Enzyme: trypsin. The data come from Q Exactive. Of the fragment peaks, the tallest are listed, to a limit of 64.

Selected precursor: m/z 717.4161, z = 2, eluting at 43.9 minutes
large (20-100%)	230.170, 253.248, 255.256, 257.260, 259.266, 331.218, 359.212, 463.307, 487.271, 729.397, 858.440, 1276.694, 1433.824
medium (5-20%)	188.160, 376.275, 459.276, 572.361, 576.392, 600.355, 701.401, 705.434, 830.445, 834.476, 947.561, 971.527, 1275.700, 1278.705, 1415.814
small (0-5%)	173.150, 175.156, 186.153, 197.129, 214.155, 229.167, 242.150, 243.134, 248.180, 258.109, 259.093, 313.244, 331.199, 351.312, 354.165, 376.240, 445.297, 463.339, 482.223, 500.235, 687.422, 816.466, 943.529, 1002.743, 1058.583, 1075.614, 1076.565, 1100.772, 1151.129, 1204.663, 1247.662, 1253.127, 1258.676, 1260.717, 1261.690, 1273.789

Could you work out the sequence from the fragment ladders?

The precursor sits at m/z 717.4161 with charge 2+, so the neutral mass is 1432.818 Da.

Reading the y ions from the C-terminus, with water plus a proton (19.018) as the start:
y1 376.275: +357.257 = K(+229.16)
y2 463.307: +87.032 = S
y3 576.392: +113.085 = L/I
y4 705.434: +129.042 = E
y5 834.476: +129.042 = E
y6 947.561: +113.085 = L/I
y7 1075.614: +128.053 = Q
From the last y ion up to MH+: 358.21 = E with the terminal +229.16

Series: b; read from: N-terminus; start: a proton (1.007):
b1 359.212: +358.205 = E with the terminal +229.16
b2 487.271: +128.059 = Q
b3 600.355: +113.084 = L/I
b4 729.397: +129.042 = E
b5 858.440: +129.043 = E
b6 971.527: +113.087 = L/I
MH+ less water exceeds the last b ion by 444.29, corresponding to a gap (could be K(+229.16) + S, in either order)

The spectrum matches [+229.1629]-EQIEELSK[+229.1629], whose calculated mass is 1432.818 Da. The mass differences alone cannot distinguish L from I.

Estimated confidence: almost certain
Assignments: 230.170 [tag ion]; 331.218 [a1]; 359.212 [b1]; 376.275 [y1]; 445.297 [y2-18]; 459.276 [a2]; 463.307 [y2]; 487.271 [b2]; 500.235 [int. QIEE]; 572.361 [a3]; 576.392 [y3]; 600.355 [b3]; 687.422 [y4-18]; 701.401 [a4]; 705.434 [y4]; 729.397 [b4]; 816.466 [y5-18]; 830.445 [a5]; 834.476 [y5]; 858.440 [b5]; 943.529 [a6]; 947.561 [y6]; 971.527 [b6]; 1058.583 [y7-17]; 1075.614 [y7]; 1433.824 [precursor]